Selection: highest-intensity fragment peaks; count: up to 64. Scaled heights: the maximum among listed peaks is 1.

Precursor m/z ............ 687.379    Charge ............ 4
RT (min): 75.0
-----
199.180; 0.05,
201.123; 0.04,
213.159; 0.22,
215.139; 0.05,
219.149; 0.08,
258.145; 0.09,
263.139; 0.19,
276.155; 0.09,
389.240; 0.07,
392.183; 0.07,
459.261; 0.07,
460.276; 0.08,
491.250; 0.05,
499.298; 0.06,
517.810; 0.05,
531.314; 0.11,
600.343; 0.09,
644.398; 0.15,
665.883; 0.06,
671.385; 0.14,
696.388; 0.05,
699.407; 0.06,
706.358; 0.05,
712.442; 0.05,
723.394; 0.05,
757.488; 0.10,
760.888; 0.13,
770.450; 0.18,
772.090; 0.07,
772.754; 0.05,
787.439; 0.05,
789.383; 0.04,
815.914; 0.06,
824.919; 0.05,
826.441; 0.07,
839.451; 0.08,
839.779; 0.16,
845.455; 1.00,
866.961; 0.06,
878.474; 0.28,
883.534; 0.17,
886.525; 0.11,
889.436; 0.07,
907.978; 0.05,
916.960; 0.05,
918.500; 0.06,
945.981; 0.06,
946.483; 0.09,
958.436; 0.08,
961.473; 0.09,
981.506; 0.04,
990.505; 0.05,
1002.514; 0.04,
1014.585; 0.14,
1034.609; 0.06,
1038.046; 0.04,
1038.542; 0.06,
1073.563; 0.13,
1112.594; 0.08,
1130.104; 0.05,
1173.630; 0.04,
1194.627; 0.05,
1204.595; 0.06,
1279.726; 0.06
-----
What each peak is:
276.155: y(2) +EK
389.240: y(3) +L
460.276: y(4) +A
531.314: y(5) +A
644.398: y(6) +L
757.488: y(7) +I
886.525: y(8) +E
1014.585: y(9) +Q
665.883: y(12)^2 +STK
723.394: y(13)^2 +N[Deamidated]
787.439: y(14)^2 +K
772.090: y(20)^3
826.441: y(21)^3 +Y
845.455: y(22)^3 +G
878.474: y(23)^3 +V
213.159: b(2) +LV
1173.630: b(10)
866.961: b(15)^2
258.145: y(2)-18
392.183: internal-YLD
Best hit: LVGYLDRNLEKN[Deamidated]STKQEILAALEK
P(correct): 0.99
Runners-up: n/a
Chemical formula: C121H204N32O40 | Intensity explained: 47% | Source protein: Prosaposin (PSAP, P07602) | Residues: 415-438 | Measured neutral mass: 2745.487 Da | Residues the ladder does not order: L5-E10, S13-K15, E23-K24

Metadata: Source organism: Homo sapiens. Proteolysis was carried out with trypsin. Tandem mass spectra were obtained by HCD.